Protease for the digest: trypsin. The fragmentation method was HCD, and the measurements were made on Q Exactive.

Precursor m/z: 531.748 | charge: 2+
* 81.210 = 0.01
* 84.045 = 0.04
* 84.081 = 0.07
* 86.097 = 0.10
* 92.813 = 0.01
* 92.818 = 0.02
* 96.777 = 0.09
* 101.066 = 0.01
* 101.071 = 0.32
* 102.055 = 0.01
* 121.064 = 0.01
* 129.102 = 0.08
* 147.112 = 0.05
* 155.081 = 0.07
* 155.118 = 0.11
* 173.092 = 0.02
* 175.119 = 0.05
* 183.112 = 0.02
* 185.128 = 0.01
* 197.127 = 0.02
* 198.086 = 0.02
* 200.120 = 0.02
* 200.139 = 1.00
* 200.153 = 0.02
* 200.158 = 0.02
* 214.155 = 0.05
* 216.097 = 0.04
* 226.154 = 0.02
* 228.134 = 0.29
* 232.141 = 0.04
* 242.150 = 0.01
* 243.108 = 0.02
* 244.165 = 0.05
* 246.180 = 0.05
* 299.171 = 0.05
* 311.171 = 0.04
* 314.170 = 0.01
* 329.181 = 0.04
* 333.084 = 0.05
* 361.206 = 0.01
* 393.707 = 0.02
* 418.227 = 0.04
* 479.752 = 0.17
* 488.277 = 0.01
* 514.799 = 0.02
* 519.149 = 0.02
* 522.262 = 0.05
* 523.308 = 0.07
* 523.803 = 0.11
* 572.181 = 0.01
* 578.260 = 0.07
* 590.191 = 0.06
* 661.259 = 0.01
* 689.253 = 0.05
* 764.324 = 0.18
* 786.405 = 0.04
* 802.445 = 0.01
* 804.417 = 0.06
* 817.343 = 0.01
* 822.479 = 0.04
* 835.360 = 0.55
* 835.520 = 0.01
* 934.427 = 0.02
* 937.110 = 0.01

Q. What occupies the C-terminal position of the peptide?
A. K, lysine.

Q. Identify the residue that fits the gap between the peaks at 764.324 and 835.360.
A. Between the peaks lies a gap of 71.036, matching alanine (A), for which the residue mass is 71.037.

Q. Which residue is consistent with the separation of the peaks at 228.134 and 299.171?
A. The difference is 71.037, which corresponds to alanine (A), residue mass 71.037.

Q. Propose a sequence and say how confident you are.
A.
* (+57.02)-AVAGEC(+57.02)GDVK (confidence 85%)
* another sequence or form (confidence 15%)

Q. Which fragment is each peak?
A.
- y1, 147.112
- y2, 246.180
- y3, 361.206
- y4, 418.227
- y5, 578.260
- y7, 764.324
- y8, 835.360
- y9, 934.427
- b2, 228.134
- b3, 299.171
- y1-H2O, 129.102
- y8-H2O, 817.343
- a1, 101.071
- a2, 200.139
- int. C(+57.02)GD, 333.084
- E-H2O immonium, 84.045
- K-NH3 immonium, 84.081
- E immonium, 102.055

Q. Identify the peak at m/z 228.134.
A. The peak at m/z 228.134 is assigned to b2, which represents the first 2 residues (AV), charge 1+.

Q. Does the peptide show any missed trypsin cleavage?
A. No site was missed.